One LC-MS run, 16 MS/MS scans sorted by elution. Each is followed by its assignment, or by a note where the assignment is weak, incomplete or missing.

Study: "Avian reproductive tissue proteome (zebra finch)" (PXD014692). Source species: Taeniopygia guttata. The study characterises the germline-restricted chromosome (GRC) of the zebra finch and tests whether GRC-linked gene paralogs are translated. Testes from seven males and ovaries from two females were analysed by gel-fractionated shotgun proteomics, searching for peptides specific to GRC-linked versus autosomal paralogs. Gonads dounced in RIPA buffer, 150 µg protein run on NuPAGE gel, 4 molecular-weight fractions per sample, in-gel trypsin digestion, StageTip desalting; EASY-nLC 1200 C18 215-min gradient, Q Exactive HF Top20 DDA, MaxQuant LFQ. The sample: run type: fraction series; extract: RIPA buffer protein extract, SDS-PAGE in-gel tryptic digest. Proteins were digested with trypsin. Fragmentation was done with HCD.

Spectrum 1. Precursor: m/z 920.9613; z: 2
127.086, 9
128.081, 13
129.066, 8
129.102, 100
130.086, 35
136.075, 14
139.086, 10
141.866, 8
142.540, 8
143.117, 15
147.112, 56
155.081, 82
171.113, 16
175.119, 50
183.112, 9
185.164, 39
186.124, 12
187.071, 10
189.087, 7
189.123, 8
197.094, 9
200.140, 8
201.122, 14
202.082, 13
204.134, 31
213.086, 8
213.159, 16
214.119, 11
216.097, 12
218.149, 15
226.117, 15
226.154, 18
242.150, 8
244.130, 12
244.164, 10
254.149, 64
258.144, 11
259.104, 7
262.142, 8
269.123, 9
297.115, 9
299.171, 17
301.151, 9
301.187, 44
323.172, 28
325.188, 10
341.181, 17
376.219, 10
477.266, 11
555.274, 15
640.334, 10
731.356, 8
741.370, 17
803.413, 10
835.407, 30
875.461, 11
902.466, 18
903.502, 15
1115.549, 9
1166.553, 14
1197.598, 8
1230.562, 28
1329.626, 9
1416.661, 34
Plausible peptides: {"AVPGVSVDM(+15.99)NITYTSAAK via the M+1 peak": "high, 99%"}
Formula: C79H130N20O28S | Matched intensity: 48% | Order taken from the database: A1-V2, P3-G4, M9-I11, S15-A16
Labelled peaks:
147.112,y1
218.149,y2
376.219,y4
477.266,y5
640.334,y6
741.370,y7
1115.549,y10
1230.562,y11
1329.626,y12
1416.661,y13
835.407,y16^2+
171.113,b2
325.188,b4
129.102,y1-H2O
130.086,y1-NH3
200.140,y2-H2O
201.122,y2-NH3
803.413,y16-CH4SO^2+
143.117,a2
226.117,internal GVS-H2O
244.130,internal GVS
254.149,internal VPG
341.181,internal PGVS
555.274,internal PGVSVD
136.075,immonium Y

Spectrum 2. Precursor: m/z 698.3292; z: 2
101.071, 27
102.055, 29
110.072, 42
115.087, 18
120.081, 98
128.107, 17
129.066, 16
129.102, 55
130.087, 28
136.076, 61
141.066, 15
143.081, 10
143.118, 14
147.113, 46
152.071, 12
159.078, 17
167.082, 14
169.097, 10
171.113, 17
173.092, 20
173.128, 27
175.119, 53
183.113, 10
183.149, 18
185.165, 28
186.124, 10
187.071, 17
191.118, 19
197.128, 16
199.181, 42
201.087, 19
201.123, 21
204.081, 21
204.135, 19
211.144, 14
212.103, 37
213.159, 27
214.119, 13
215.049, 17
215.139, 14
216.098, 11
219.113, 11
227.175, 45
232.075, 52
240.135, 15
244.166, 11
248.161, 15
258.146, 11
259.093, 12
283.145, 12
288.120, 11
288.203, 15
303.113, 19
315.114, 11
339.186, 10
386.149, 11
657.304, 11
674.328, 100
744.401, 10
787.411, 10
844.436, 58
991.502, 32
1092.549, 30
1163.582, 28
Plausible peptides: {"AC(+57.02)ATFGIPC(+57.02)ELR via the M+1 peak": "high, 99%"}
Formula: C59H95N17O18S2 | Matched intensity: 36% | Order taken from the database: A1-C2, P8-E10
Labelled peaks:
175.119,y1
288.203,y2
674.328,y5
787.411,y6
844.436,y7
991.502,y8
1092.549,y9
1163.582,y10
232.075,b2
303.113,b3
657.304,y5-NH3
386.149,b4-H2O
204.081,a2
102.055,immonium E
120.081,immonium F

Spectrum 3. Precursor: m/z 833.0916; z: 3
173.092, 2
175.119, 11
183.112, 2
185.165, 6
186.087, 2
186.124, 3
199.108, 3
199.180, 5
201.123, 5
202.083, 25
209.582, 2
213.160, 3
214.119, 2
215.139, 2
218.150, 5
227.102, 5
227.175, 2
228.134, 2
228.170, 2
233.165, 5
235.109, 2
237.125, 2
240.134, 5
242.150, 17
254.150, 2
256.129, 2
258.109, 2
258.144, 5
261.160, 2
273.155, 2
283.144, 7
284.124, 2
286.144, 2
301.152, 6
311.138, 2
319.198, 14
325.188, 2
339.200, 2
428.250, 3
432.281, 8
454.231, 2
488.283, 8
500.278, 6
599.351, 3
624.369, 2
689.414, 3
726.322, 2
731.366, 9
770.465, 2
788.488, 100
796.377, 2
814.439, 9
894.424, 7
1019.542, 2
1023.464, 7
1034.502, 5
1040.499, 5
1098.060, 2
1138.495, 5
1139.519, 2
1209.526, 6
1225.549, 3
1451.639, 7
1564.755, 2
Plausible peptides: {"SNVKAVFGKIGGQADEYGADALER via the M+2 peak": "high, 99%"}
Formula: C108H171N31O37 | Matched intensity: 31% | Order taken from the database: S1-N2, K4-A5, F7-I10, G11-Q13, G18-D20, A21-E23
Labelled peaks:
175.119,y1
488.283,y4
731.366,y7
894.424,y8
1023.464,y9
1138.495,y10
1209.526,y11
1451.639,y14
726.322,y14^2+
1098.060,y21^2+
202.083,b2
301.152,b3
500.278,b5
599.351,b6
283.144,b3-H2O
284.124,b3-NH3
273.155,a3
228.134,internal IGG
258.109,internal ADA

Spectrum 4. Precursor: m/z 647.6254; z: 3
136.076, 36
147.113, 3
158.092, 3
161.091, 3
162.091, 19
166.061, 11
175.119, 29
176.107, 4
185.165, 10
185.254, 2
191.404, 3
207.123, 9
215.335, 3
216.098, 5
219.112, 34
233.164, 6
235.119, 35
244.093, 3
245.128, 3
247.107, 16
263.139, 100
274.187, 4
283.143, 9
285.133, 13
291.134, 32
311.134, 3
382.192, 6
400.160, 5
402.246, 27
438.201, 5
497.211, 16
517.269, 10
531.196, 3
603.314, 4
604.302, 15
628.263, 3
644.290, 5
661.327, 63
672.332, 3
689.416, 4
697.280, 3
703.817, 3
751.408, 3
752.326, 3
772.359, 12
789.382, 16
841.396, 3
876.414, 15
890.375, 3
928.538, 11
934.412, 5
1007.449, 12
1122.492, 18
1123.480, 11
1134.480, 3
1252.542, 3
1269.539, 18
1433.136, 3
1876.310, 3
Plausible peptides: {"(+26.02)-TYFPHFDMSQGSDQVR": "fairly high, 85%", "something else": "very low, 15%"}
Matched intensity: 74% | Order taken from the database: T1-Y2
Labelled peaks:
175.119,y1
274.187,y2
402.246,y3
517.269,y4
604.302,y5
661.327,y6
789.382,y7
876.414,y8
1007.449,y9
1122.492,y10
1269.539,y11
703.817,y12^2+
752.326,y13^2+
291.134,b2
438.201,b3
934.412,b7
158.092,y1-NH3
644.290,y6-NH3
772.359,y7-NH3
1252.542,y11-NH3
1134.480,b9-H2O
263.139,a2
207.123,internal PH-CO
216.098,internal SQ
235.119,internal PH
244.093,internal DQ
245.128,internal FP
285.133,internal HF
400.160,internal HFD
497.211,internal PHFD
136.076,immonium Y

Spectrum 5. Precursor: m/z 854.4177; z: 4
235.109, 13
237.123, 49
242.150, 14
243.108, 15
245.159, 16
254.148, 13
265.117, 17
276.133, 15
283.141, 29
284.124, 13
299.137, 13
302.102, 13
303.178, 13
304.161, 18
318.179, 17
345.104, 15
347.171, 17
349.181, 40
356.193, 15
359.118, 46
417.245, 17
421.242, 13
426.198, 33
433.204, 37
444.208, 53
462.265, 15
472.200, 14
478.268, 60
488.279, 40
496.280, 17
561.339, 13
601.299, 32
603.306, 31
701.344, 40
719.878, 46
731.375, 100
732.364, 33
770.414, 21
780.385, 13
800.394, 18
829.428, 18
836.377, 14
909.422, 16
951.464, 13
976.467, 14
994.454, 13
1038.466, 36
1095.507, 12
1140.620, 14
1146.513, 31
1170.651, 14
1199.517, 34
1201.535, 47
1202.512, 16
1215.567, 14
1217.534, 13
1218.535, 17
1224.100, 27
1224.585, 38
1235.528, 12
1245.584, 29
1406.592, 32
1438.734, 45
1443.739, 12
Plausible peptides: {"AFQFVETHGEVC(+57.02)PANWTPNSPTIKPSPEGSK via the M+2 peak": "fairly high, 85%", "something else": "very low, 15%"}
Formula: C152H226N40O48S | Matched intensity: 15% | Order taken from the database: A1-Q3, F4-E10, C12-T17, P18-S20, P21-I23, P25-K31
Labelled peaks:
701.344,y7
829.428,y8
1140.620,y11
1438.734,y14
719.878,y14^2+
347.171,b3
1146.513,b10
1245.584,b11

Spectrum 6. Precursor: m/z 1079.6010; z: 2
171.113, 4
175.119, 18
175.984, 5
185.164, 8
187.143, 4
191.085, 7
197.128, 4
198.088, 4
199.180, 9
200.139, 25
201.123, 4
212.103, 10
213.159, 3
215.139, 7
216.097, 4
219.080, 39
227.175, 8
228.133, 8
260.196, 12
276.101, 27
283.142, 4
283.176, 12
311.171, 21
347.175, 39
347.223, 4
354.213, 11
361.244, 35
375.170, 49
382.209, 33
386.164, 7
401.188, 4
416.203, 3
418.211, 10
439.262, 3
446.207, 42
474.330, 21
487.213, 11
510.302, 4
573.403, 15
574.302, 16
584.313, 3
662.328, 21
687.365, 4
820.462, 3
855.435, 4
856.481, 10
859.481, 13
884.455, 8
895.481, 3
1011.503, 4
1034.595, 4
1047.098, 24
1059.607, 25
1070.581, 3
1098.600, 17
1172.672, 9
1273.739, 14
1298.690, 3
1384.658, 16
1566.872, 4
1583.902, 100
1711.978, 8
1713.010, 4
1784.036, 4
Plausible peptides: {"M(+15.99)AGVAKPNVTISINGDVITIK via the M+1 peak": "high, 99%"}
Formula: C94H165N25O30S | Matched intensity: 80% | Order taken from the database: M1-A2, P7-V9, S12-I13, N14-D16, I20-K21
Labelled peaks:
260.196,y2
361.244,y3
474.330,y4
573.403,y5
859.481,y8
1059.607,y10
1172.672,y11
1273.739,y12
1583.902,y15
1711.978,y16
219.080,b2
276.101,b3
375.170,b4
446.207,b5
574.302,b6
884.455,b9
1098.600,b11
1566.872,y15-NH3
212.103,b3-CH4SO
311.171,b4-CH4SO
382.209,b5-CH4SO
510.302,b6-CH4SO
820.462,b9-CH4SO
1034.595,b11-CH4SO
584.313,b12-H2O^2+
191.085,a2
347.175,a4
418.211,a5
1047.098,precursor-CH4SO^2+
1070.581,precursor-NH3^2+
171.113,internal VA
185.164,internal VI-CO
187.143,internal TI-CO
197.128,internal TI-H2O
200.139,internal AK
201.123,internal VT
213.159,internal VI
215.139,internal TI
228.133,internal IN
386.164,internal NGDV

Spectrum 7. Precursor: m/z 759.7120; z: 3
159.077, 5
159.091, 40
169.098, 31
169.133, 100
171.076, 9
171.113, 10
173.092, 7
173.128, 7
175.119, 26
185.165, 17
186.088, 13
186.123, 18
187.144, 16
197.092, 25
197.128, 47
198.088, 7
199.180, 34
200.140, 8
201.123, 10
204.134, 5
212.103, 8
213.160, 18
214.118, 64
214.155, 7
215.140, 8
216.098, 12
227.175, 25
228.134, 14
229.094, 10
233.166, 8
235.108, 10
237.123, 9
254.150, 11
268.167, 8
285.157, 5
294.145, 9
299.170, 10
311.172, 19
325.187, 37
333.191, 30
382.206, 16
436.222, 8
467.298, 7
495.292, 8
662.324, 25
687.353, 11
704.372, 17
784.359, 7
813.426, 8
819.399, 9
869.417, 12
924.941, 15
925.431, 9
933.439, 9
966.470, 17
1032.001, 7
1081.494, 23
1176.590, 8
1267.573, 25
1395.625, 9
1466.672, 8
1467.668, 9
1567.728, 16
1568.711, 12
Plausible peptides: {"VNPVQGITAQWDFDKNEWK via the M+2 peak": "high, 99%"}
Formula: C104H151N27O31 | Matched intensity: 44% | Order taken from the database: V1-N2, G6-I7, K15-E17, W18-K19
Labelled peaks:
333.191,y2
704.372,y5
819.399,y6
966.470,y7
1081.494,y8
1267.573,y9
1395.625,y10
1466.672,y11
1567.728,y12
784.359,y12^2+
869.417,y14^2+
933.439,y15^2+
214.118,b2
311.172,b3
687.353,y5-NH3
924.941,y15-NH3^2+
197.092,b2-NH3
294.145,b3-NH3
186.123,a2
285.157,internal VQG
299.170,internal QGI
325.187,internal PVQ
382.206,internal PVQG
495.292,internal PVQGI
159.091,immonium W
1467.668,y11 M+1

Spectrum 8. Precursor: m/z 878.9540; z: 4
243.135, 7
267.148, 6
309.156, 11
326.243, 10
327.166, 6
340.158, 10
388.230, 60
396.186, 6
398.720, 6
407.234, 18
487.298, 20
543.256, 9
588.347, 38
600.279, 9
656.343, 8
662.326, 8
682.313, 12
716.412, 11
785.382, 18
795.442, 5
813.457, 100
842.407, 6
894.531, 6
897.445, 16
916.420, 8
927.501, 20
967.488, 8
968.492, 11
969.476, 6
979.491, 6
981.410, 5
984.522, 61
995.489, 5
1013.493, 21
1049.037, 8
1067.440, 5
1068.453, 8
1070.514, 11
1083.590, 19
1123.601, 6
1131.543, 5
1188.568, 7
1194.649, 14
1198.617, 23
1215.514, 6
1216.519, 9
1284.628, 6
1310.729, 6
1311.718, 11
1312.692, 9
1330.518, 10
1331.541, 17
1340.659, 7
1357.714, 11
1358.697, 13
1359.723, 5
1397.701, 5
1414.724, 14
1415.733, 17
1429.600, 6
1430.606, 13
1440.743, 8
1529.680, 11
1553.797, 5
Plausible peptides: {"LISKPQNLNDAYGPPSN(+0.98)FLEIDVGNPQTVGVGR via the M+2 peak": "fairly high, 90%"}
Formula: C155H244N42O51 | Matched intensity: 66% | Order taken from the database: L1-L8, N9-D10, P14-F18, G30-R33
Labelled peaks:
388.230,y4
487.298,y5
588.347,y6
716.412,y7
813.457,y8
407.234,y8^2+
927.501,y9
984.522,y10
1083.590,y11
1198.617,y12
1311.718,y13
656.343,y13^2+
1440.743,y14
1049.037,y20^2+
894.531,b8
1123.601,b10
1194.649,b11
1357.714,b12
1414.724,b13
979.491,b18^2+
795.442,y8-H2O
398.720,y8-NH3^2+
967.488,y10-NH3
1397.701,b13-NH3
897.445,b17-NH3^2+
243.135,internal LE
309.156,internal PQT-H2O
327.166,internal PQT
682.313,internal PQNLND
968.492,y10-NH3 M+1
1415.733,b13 M+1

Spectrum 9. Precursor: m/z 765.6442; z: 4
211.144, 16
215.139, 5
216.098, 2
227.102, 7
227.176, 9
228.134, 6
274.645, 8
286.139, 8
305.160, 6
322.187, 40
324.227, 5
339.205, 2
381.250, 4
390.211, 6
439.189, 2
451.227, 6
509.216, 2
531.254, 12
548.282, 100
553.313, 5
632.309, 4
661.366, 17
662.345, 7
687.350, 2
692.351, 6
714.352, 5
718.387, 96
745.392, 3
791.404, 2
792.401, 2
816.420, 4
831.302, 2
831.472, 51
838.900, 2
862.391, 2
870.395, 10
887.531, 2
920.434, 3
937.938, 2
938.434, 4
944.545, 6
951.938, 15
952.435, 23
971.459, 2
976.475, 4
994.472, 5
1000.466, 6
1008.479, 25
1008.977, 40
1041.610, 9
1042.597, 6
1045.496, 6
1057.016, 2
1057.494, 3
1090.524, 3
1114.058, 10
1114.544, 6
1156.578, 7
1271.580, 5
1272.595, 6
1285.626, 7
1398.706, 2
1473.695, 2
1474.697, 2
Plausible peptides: {"KVEQM(+15.99)IANDNSLNHEYLPILGLPEFR via the M+3 peak": "high, 98%"}
Formula: C136H214N36O42S | Matched intensity: 80% | Order taken from the database: K1-M5, N8-D9, N10-N13, H14-E15, F25-R26
Labelled peaks:
322.187,y2
451.227,y3
548.282,y4
274.645,y4^2+
661.366,y5
718.387,y6
831.472,y7
944.545,y8
1041.610,y9
1156.578,y20^2+
632.309,b5
745.392,b6
816.420,b7
1045.496,b9
1473.695,b13
870.395,b15^2+
951.938,b16^2+
1008.479,b17^2+
1057.016,b18^2+
305.160,y2-NH3
531.254,y4-NH3
211.144,b2-NH3
339.205,b3-H2O
227.102,internal PE
227.176,internal IL
228.134,internal LN
324.227,internal LPI
381.250,internal PILG
952.435,b16^2+ M+1
1008.977,b17^2+ M+1
1474.697,b13 M+1

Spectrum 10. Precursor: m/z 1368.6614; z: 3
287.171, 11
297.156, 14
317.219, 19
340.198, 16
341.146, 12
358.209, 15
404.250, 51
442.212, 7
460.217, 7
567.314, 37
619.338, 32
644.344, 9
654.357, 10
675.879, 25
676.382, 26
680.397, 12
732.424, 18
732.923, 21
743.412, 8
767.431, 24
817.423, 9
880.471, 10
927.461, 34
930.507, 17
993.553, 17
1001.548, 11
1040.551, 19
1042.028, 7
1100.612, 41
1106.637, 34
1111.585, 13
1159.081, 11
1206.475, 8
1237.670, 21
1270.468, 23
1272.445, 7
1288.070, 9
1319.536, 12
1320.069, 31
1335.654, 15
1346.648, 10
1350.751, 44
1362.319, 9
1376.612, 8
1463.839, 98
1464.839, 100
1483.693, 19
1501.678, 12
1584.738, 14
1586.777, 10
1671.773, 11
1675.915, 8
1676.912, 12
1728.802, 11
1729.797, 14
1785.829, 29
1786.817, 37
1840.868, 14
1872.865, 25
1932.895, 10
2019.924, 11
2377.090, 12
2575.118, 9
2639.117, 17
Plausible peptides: {"ATGKPAQYIAVHIIPDQ(+0.98)MM(+15.99)SFGGSTDPC(+57.02)ALC(+57.02)SLYSIGK via the M+2 peak": "fairly high, 90%"}
Formula: C179H281N45O57S4 | Matched intensity: 87% | Order taken from the database: A1-K4, P5-Q7, P15-D16, Q17-M19, D26-C28, I36-K38
Labelled peaks:
317.219,y3
404.250,y4
567.314,y5
680.397,y6
767.431,y7
927.461,y8
1040.551,y9
1111.585,y10
1483.693,y13
1584.738,y14
1671.773,y15
1728.802,y16
1785.829,y17
1932.895,y18
2019.924,y19
2639.117,y24
1320.069,y24^2+
1376.612,y25^2+
1501.678,y27^2+
1872.865,y34^2+
358.209,b4
654.357,b7
817.423,b8
930.507,b9
1001.548,b10
1100.612,b11
1237.670,b12
619.338,b12^2+
1350.751,b13
675.879,b13^2+
1463.839,b14
732.424,b14^2+
1675.915,b16
1042.028,b19^2+
1159.081,b21^2+
2575.118,y24-CH4SO
1288.070,y24-CH4SO^2+
340.198,b4-H2O
1840.868,b34-H2O^2+
1346.648,precursor-CH4SO^3+
1362.319,precursor-NH3^3+
287.171,internal TGK
297.156,internal PAQ
442.212,internal PC(+57.02)AL
460.217,internal PAQY
644.344,internal PAQYIA
676.382,b13^2+ M+1
732.923,b14^2+ M+1
1464.839,b14 M+1
1676.912,b16 M+1
1729.797,y16 M+1
1786.817,y17 M+1

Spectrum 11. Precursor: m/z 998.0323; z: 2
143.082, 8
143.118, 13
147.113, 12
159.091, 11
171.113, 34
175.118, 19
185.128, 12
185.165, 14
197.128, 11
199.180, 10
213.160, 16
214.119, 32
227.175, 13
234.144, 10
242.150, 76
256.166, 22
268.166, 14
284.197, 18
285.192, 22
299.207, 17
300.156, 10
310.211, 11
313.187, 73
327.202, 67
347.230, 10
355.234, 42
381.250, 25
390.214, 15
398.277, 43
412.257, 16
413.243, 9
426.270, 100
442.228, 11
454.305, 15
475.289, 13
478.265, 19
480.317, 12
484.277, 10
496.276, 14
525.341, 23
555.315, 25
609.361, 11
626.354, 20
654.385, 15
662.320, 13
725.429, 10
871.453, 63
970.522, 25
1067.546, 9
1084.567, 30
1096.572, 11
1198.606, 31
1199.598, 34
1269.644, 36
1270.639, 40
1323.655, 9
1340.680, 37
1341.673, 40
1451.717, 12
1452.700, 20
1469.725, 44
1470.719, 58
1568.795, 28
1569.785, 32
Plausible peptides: {"VAAALVEAANN(-17.03)VDDLAGALSK": "very low, 20%", "VAAALVEAAN(-17.03)NVDDLAGALSK": "very low, 15%", "something else": "medium, 65%"}
Same sequence; the site is what is uncertain.
Labelled peaks (first sequence):
147.113,y1
234.144,y2
347.230,y3
475.289,y5
1199.598,y12
1270.639,y13
1341.673,y14
1470.719,y15
1569.785,y16
171.113,b2
242.150,b3
313.187,b4
426.270,b5
525.341,b6
654.385,b7
725.429,b8
871.453,y9-H2O
970.522,y10-H2O
1067.546,y11-H2O
1323.655,y14-H2O
662.320,y14-H2O^2+
1452.700,y15-H2O
143.118,a2
285.192,a4
398.277,a5
143.082,internal AA
185.128,internal AL
185.165,internal LV-CO
213.160,internal LV
214.119,internal AAA
256.166,internal AAL
284.197,internal ALV
300.156,internal VEA
327.202,internal AAAL
355.234,internal AALV
413.243,internal ALVE

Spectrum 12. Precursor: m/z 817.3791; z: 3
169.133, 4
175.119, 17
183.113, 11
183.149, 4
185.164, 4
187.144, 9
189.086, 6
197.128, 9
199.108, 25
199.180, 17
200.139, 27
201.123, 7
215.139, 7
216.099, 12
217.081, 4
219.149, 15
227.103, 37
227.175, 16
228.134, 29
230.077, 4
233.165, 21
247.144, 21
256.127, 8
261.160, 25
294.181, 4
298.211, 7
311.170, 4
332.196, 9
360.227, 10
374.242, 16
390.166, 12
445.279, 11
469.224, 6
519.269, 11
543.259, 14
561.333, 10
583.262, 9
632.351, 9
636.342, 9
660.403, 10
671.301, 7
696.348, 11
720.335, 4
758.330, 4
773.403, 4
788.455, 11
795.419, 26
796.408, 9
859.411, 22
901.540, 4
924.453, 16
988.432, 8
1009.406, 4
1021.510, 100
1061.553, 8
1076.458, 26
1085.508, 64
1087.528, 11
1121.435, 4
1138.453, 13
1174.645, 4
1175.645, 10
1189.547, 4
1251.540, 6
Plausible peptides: {"VFIMDNC(+57.02)EELIPEYLNFM(+15.99)R via the M+1 peak": "high, 99%"}
Formula: C109H165N25O33S3 | Matched intensity: 45% | Order taken from the database: V1-F2, M4-N6, C7-E8, P12-E13, F17-M18
Labelled peaks:
175.119,y1
469.224,y3
583.262,y4
696.348,y5
859.411,y6
1085.508,y8
543.259,y8^2+
247.144,b2
360.227,b3
720.335,b6
1009.406,b8
1138.453,b9
1251.540,b10
519.269,y4-CH4SO
632.351,y5-CH4SO
795.419,y6-CH4SO
924.453,y7-CH4SO
1021.510,y8-CH4SO
1121.435,b9-NH3
219.149,a2
390.166,internal PEY

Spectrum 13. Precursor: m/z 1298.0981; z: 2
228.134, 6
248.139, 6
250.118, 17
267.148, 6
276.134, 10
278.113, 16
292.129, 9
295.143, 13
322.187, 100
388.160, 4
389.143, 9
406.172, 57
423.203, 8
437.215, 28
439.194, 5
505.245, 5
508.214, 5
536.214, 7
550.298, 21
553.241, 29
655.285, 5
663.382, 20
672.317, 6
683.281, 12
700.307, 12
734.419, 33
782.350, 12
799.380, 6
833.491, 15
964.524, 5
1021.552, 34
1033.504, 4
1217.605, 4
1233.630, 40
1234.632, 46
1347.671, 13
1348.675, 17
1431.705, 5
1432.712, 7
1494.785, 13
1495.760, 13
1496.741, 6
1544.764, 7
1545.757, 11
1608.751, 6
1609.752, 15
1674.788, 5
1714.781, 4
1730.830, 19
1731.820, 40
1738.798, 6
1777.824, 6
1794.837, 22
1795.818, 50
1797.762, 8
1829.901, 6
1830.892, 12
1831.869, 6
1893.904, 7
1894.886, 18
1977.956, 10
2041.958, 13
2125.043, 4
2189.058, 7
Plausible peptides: {"NYQFFVGEN(+0.98)M(+15.99)NPDGMVALLDFR via the M+1 peak": "low, 55%", "NYQFFVGENM(+15.99)N(+0.98)PDGMVALLDFR via the M+1 peak": "very low, 25%", "NYQFFVGENM(+15.99)NPDGMVALLDFR via the M+2 peak": "very low, 10%"}
Either deamidation, or the instrument picked a heavier isotope.
Labelled peaks (first sequence):
322.187,y2
437.215,y3
550.298,y4
663.382,y5
734.419,y6
833.491,y7
964.524,y8
1021.552,y9
1233.630,y11
1347.671,y12
1609.752,y14
1795.818,y16
1894.886,y17
2041.958,y18
278.113,b2
406.172,b3
553.241,b4
700.307,b5
799.380,b6
1674.788,y15-CH4SO
388.160,b3-H2O
389.143,b3-NH3
536.214,b4-NH3
683.281,b5-NH3
782.350,b6-NH3
250.118,a2
672.317,a5
248.139,internal QF-CO
267.148,internal FF-CO
276.134,internal QF
292.129,internal YQ
295.143,internal FF
423.203,internal QFF
1234.632,y11 M+1
1348.675,y12 M+1

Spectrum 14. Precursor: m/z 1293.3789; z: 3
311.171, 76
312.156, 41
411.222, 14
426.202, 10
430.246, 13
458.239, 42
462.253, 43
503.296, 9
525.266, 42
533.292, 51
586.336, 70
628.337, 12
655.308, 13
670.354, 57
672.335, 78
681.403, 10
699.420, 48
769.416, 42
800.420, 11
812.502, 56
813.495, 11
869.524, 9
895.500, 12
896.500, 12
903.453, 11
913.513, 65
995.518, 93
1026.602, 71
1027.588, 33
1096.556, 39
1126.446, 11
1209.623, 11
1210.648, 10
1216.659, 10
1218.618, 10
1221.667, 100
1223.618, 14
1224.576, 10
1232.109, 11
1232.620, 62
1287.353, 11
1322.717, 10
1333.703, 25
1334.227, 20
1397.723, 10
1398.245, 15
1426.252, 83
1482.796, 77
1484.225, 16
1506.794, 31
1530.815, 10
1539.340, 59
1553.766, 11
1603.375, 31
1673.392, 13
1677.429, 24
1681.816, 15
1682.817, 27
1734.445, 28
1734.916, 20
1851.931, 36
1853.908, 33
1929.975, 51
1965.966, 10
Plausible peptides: {"VDPVNFKLLGQC(+57.02)FLVVVATRNPSLLTPEVHASLDK via the M+1 peak": "high, 99%"}
Formula: C176H286N46O50S | Matched intensity: 68% | Order taken from the database: V1-D2, C12-N21, P22-S23, P27-E28, S32-K35
Labelled peaks:
462.253,y4
533.292,y5
670.354,y6
769.416,y7
995.518,y9
1096.556,y10
1322.717,y12
1506.794,y14
1333.703,y24^2+
1397.723,y25^2+
1426.252,y26^2+
1482.796,y27^2+
1539.340,y28^2+
1603.375,y29^2+
1221.667,y33^3+
312.156,b3
411.222,b4
525.266,b5
672.335,b6
800.420,b7
913.513,b8
1026.602,b9
1530.815,y28-NH3^2+
655.308,b6-NH3
895.500,b8-H2O
896.500,b8-NH3
1287.353,precursor-NH3^3+
311.171,internal PVN
458.239,internal PVNF
503.296,internal NFKL
586.336,internal PVNFK
699.420,internal PVNFKL

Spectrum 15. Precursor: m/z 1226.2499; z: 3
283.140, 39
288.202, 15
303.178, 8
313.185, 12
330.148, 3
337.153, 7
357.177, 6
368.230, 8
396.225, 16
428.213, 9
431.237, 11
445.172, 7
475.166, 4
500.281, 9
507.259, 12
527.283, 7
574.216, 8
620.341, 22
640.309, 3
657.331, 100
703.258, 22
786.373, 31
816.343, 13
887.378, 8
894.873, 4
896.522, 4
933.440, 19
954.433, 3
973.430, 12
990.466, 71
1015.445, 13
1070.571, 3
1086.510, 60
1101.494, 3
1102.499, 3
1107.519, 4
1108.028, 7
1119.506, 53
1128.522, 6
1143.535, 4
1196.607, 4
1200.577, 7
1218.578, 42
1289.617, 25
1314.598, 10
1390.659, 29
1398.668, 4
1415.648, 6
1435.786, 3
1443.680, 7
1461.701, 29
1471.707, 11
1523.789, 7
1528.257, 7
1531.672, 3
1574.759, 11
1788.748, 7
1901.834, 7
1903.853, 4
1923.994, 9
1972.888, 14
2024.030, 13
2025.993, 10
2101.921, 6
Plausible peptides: {"SEELVDHYLPMTDEELAKLATAVEGFEPEQQR via the M+2 peak": "high, 99%"}
Formula: C160H248N40O57S | Matched intensity: 69% | Order taken from the database: S1-Y8, P10-M11, D13-E15, P28-E29, Q31-R32
Labelled peaks:
303.178,y2
431.237,y3
657.331,y5
786.373,y6
933.440,y7
990.466,y8
1119.506,y9
1218.578,y10
1289.617,y11
1390.659,y12
1461.701,y13
1574.759,y14
973.430,b8
1086.510,b9
1314.598,b11
1415.648,b12
1788.748,b15
894.873,b15^2+
1901.834,b16
1972.888,b17
1107.519,b19^2+
640.309,y5-NH3
1101.494,y9-H2O
1102.499,y9-NH3
1200.577,y10-H2O
1443.680,y13-H2O
330.148,internal PMT
357.177,internal AVEG
445.172,internal PMTD
475.166,internal TDEE
574.216,internal PMTDE
703.258,internal PMTDEE
1108.028,b19^2+ M+1

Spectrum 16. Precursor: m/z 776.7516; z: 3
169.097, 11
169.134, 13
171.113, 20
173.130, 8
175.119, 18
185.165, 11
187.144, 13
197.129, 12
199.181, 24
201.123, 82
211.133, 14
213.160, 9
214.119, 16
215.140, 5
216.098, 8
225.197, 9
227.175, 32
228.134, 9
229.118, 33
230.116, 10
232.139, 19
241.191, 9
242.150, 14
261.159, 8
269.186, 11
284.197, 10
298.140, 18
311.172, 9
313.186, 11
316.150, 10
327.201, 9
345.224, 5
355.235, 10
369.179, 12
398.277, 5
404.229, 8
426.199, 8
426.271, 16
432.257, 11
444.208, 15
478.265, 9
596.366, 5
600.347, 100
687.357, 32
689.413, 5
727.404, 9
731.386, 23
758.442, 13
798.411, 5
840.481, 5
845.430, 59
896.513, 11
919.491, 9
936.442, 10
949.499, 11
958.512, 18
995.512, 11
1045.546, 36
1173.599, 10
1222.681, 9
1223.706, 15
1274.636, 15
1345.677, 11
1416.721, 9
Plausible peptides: {"DLSAGIGLLAAATQSLNMPASLGR via the M+1 peak": "high, 99%"}
Formula: C99H171N29O33S | Matched intensity: 68% | Order taken from the database: D1-L2, A4-G5, I6-L8, A12-T13, P19-A20
Labelled peaks:
175.119,y1
232.139,y2
345.224,y3
432.257,y4
600.347,y6
731.386,y7
845.430,y8
958.512,y9
1045.546,y10
1173.599,y11
1345.677,y13
1416.721,y14
229.118,b2
316.150,b3
444.208,b5
727.404,b8
840.481,b9
298.140,b3-H2O
369.179,b4-H2O
426.199,b5-H2O
201.123,a2
169.097,internal PA
171.113,internal GI
199.181,internal LL-CO
214.119,internal AAA
216.098,internal QS
227.175,internal LL
228.134,internal LN
230.116,internal TQ
242.150,internal AGI
284.197,internal IGL
327.201,internal LAAA
355.235,internal GLLA